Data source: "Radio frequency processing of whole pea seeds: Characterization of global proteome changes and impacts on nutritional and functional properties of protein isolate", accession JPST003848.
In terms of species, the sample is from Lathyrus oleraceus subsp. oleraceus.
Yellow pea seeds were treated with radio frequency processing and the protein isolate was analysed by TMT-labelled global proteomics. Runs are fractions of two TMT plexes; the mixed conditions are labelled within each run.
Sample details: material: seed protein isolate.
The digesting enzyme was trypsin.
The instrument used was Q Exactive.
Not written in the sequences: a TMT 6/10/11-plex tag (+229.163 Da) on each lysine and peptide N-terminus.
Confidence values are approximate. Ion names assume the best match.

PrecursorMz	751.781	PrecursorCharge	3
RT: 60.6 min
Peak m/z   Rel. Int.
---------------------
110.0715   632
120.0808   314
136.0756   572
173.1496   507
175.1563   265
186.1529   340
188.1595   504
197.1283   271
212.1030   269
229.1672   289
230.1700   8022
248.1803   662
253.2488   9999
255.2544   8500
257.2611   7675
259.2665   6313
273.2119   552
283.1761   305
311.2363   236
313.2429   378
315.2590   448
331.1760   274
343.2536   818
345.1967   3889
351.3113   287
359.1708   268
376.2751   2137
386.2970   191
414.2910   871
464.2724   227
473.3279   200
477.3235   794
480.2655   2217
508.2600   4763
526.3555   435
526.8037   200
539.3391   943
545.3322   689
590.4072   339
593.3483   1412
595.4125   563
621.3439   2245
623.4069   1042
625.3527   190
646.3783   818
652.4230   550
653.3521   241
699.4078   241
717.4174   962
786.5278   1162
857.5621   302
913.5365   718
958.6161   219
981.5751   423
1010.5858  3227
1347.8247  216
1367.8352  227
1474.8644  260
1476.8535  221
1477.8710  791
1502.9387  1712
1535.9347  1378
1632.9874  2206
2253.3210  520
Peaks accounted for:
  120.0808 immonium F
  136.0756 immonium Y
  212.1030 int PGG
  230.1700 whole tag
  345.1967 b1
  359.1708 int PGGF
  376.2751 y1
  480.2655 a2
  508.2600 b2
  526.3555 int PAK
  539.3391 y2
  593.3483 a3
  621.3439 b3
  623.4069 int PPAK
  652.4230 y3
  699.4078 b9^2
  913.5365 y6
  1010.5858 y7
  1367.8352 y8
  1535.9347 y10
  1632.9874 y11
  2253.3210 prec
Match: DYIPPAKPGGFLYK
Posterior probability: 99%
Chemical formula: C101[13C]12H172N19[15N]3O25; Theoretical neutral mass: 2252.3178 Da; Explained intensity: 43%; Bond coverage: 11 of 13; Source protein: Thioredoxin-like fold domain-containing protein (KIW84_072061, A0A9D4VMF1); Residues: 28-41; Precursor neutral mass: 2252.321 Da; Specificity: one end was not made by the enzyme